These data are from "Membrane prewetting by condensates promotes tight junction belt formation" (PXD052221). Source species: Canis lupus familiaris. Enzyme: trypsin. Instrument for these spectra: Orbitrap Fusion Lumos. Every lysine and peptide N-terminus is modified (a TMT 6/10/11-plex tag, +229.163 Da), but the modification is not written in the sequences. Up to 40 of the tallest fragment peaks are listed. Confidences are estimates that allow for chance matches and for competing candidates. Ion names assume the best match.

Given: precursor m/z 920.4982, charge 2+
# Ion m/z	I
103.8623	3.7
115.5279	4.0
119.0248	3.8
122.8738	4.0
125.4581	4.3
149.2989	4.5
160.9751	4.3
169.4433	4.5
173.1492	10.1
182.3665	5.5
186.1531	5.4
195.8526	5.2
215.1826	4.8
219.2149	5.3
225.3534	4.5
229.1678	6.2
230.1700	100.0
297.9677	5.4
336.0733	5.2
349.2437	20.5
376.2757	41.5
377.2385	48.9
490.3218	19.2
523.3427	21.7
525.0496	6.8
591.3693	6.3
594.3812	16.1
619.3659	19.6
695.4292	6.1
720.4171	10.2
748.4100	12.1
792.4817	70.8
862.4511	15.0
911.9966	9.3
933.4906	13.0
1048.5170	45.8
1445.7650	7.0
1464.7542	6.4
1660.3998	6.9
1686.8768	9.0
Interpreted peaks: 376.28 y1 +K | 523.34 y2 +F | 594.38 y3 +A | 695.43 y4 +T | 792.48 y5 +P | 377.24 b1 +F | 490.32 b2 +L | 619.37 b3 +E | 748.41 b4 +E | 862.45 b5 +N | 933.49 b6 +A | 1048.52 b7 +D | 349.24 a1 | 591.37 a3 | 720.42 a4 | 230.17 whole tag
Plausible peptides:
- FLEENADPTAFK [secure, 99%]
Modified residues: only the fixed ones; Elemental formula: C79[13C]8H132N16[15N]2O25; Calculated monoisotopic mass: 1838.9820 Da; Error: -0.1 ppm; Bonds covered: 11 of 11; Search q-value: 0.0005; Organism: Canis lupus; Precursor neutral mass: 1838.982 Da; Order not fixed by the main ion series: none